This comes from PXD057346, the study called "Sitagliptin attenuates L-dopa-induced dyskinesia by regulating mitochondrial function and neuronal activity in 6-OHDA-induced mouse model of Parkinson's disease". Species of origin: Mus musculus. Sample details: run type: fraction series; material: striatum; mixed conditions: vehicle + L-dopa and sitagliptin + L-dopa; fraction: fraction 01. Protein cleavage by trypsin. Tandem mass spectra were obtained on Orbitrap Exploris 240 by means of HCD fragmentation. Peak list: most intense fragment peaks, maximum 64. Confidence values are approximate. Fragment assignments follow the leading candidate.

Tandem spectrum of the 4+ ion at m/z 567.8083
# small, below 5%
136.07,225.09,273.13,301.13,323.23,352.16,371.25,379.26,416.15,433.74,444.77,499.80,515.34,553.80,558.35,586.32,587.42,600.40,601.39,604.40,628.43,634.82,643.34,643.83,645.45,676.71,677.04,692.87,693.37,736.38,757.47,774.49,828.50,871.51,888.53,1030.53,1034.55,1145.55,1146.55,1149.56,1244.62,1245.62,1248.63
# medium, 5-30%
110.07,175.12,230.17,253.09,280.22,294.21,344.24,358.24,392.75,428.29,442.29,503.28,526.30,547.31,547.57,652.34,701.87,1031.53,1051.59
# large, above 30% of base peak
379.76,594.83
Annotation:
y1 +R	175.12
y3 +IK(tmt)	645.45
y3++	323.23
y4 +E	774.49
y5 +N	888.53
y5++	444.77
y6 +Y	1051.59
y6++	526.30
y7++ +H	594.83
y8++ +D	652.34
y9++ +V	701.87
b1 +(tmt)-K(tmt)	587.42
b1++	294.21
b2++ +Q	358.24
b3++ +C(triox)	433.74
y2-NH3	515.34
y3-NH3	628.43
y4-NH3	757.47
y5-NH3	871.51
y7-NH3++	586.32
y8-H2O++	643.34
y8-NH3++	643.83
y9-H2O++	692.87
y9-NH3++	693.37
internal DH-CO	225.09
internal DH	253.09
internal HY-CO	273.13
internal HY	301.13
internal VDH	352.16
internal DHY	416.15
immonium H	110.07
immonium Y	136.07
tag ion	230.17
Interpretation: (tmt)-K(tmt)QC(triox)VDHYNEIK(tmt)R (90%)
PTMs: a TMT 6/10/11-plex tag on the N-terminus, a TMT 6/10/11-plex tag on K1, trioxidation on C3 and a TMT 6/10/11-plex tag on K11
Elemental formula: C89[13C]12H165N24[15N]3O29S
Calculated mass: 2267.2301 Da
Error: -11.4 ppm
Share of listed intensity explained: 47%
Backbone bonds with an ion: 10 of 11
Protein match: NADH dehydrogenase [ubiquinone] 1 alpha subcomplex subunit 10, mitochondrial (Ndufa10, Q99LC3)
Location: 181-192
Taxon: Mus musculus
Precursor neutral mass: 2267.204 Da